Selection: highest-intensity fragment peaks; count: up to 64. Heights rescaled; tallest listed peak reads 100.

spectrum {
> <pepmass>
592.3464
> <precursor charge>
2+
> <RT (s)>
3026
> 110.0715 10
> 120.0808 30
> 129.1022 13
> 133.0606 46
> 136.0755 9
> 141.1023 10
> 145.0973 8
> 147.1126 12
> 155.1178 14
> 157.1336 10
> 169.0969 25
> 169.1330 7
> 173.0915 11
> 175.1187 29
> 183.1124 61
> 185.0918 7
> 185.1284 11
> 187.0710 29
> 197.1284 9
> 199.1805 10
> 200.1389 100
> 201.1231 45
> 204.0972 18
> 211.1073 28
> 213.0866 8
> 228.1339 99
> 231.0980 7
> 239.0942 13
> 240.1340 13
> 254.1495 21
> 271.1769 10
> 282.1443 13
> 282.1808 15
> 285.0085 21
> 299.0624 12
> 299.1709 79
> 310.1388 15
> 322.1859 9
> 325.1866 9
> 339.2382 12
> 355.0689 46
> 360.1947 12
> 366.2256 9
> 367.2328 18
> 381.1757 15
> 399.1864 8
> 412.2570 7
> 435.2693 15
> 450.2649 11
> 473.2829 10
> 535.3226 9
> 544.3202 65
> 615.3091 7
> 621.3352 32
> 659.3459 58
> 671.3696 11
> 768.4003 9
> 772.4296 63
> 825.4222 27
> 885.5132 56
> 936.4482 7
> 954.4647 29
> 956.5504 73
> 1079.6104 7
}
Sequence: NLALIDALGQR
Reliability: 50%
Lower-ranked matches: NLALLDALGQR (50%)
Neutral mass: 1182.678 Da
Peak annotations, taking the likeliest candidate: 175.1187 (y1), 360.1947 (y3), 473.2829 (y4), 544.3202 (y5), 659.3459 (y6), 772.4296 (y7), 885.5132 (y8), 956.5504 (y9), 535.3226 (y10++), 228.1339 (b2), 299.1709 (b3), 412.2570 (b4), 211.1073 (b2-NH3), 282.1443 (b3-NH3), 200.1389 (a2), 271.1769 (a3), 157.1336 (int(LA-CO)), 185.1284 (int(LA)), 187.0710 (int(DA))

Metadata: Proteolysis was carried out with trypsin. Spectra from Q Exactive, fragmentation method HCD.